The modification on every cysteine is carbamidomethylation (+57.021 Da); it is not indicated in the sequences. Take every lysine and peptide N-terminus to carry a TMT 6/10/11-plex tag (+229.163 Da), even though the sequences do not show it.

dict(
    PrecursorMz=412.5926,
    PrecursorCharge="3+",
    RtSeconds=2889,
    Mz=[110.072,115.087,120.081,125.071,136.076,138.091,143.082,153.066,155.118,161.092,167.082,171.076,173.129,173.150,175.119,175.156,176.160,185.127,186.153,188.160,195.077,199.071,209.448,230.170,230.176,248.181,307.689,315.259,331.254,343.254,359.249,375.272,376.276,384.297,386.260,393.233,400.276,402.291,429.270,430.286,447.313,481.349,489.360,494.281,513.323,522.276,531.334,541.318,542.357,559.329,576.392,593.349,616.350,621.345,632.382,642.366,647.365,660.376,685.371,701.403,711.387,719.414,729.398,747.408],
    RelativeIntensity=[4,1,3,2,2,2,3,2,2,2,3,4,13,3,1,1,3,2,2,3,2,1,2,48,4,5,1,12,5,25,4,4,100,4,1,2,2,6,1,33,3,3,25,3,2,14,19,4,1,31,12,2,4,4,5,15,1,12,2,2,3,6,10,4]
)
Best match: LSETSIK
Estimated probability: 0.98
Modified residues: only the fixed ones
Molecular formula: C49[13C]8H100N10[15N]2O17
Precursor error: +1.7 ppm
Share of listed intensity explained: 73%
Bond coverage: 6 of 6
From protein: LIM domain and actin-binding protein 1 (LIMA1, Q9UHB6)
Position in protein: 262-268
Taxon: Homo sapiens
Neutral mass: 1234.756 Da
Peak assignments: intact tag 230.170; a1 315.259; b1 343.254; y1-17 359.249; y1 376.276; a2 402.291; b2 430.286; y2 489.360; a3 531.334; b3-18 541.318; b3 559.329; y3 576.392; a4 632.382; b4-18 642.366; b4 660.376; a5 719.414; b5-18 729.398; b5 747.408

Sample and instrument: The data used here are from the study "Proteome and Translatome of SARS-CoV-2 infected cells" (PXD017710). Organism: Homo sapiens. The enzyme used for digestion was trypsin. Note that the data were acquired on Q Exactive HF with HCD fragmentation.